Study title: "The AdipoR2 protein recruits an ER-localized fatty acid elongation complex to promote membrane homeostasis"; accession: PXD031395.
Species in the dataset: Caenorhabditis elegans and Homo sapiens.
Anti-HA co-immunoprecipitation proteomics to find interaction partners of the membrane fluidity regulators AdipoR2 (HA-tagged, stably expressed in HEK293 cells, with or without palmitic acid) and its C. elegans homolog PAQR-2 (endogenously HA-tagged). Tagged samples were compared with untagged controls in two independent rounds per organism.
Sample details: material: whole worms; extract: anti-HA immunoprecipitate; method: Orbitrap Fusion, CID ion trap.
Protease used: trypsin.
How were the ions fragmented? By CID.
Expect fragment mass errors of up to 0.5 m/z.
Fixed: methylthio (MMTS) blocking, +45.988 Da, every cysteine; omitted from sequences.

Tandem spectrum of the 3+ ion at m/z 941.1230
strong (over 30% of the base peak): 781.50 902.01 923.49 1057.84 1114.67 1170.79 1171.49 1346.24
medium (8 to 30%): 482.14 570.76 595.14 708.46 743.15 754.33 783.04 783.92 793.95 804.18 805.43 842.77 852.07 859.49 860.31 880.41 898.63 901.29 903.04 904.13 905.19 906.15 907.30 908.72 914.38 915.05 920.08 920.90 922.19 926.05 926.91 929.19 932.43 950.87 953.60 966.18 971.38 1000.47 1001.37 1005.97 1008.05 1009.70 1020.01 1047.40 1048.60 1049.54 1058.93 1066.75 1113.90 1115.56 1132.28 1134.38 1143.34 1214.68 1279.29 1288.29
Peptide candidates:
- VLYDAEISQIHQSVTDTNVILSM[+15.9949]DN: 90%
Modified residues: oxidation on M23
Formula: C120H193N31O45S
Calculated monoisotopic mass: 2820.3488 Da
Error: -0.6 ppm
Share of listed intensity explained: 24%
Bonds covered: 9 of 24
Protein: Keratin, type II cytoskeletal 2 epidermal (KRT2, P35908)
Position in protein: 315-339
Specificity: one end was not made by the enzyme
Assignments: y4 = 482.14; y5 = 595.14; y6 = 708.46; b13^2 = 743.15; y16^2 = 902.01; b17^2 = 950.87; y17^2 = 966.18; b18^2 = 1008.05; y18^2 = 1009.70; b19^2 = 1057.84; b21^2 = 1170.79